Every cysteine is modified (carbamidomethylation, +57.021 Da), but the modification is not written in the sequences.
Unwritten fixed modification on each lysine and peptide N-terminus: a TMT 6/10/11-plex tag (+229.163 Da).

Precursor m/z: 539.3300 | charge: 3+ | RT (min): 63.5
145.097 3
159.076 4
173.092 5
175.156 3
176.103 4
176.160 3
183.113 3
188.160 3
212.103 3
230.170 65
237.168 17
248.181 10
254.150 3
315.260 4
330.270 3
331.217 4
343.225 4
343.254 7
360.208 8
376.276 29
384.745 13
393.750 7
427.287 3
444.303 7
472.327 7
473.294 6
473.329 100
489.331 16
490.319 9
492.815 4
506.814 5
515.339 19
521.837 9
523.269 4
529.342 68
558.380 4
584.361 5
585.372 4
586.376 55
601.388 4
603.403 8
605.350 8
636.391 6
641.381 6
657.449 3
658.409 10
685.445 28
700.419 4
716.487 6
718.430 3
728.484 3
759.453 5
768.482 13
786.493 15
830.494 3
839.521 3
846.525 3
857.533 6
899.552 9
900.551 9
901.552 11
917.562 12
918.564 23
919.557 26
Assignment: TLAAVTATGQPK
Chance of being right: 99%
PTMs: only the fixed ones | Monoisotopic mass: 1614.9711 Da | Backbone bonds with an ion: 11 of 11 | Order not shown by the fragments: none
Peak assignments: {"145.10": "int(TA-CO)", "159.08": "int(TG)", "173.09": "int(TA)", "230.17": "intact tag", "237.17": "y2^2+", "331.22": "b1", "376.28": "y1", "444.30": "b2", "473.33": "y2", "515.34": "b3", "558.38": "a4", "584.36": "y3-NH3", "585.37": "y3-NH3 isotope", "586.38": "b4", "601.39": "y3", "641.38": "y4-NH3", "657.45": "a5", "658.41": "y4", "685.45": "b5", "759.45": "y5", "768.48": "b6-H2O", "786.49": "b6", "830.49": "y6", "839.52": "b7-H2O", "857.53": "b7"}

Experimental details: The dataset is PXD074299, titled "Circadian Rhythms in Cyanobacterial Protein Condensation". Biological source: Synechococcus elongatus PCC 7942 = FACHB-805. The sample: strain: PCC 7942; time: dusk; extract: soluble supernatant fraction. Cleavage enzyme: trypsin. Spectra from Orbitrap Fusion Lumos, fragmentation method HCD.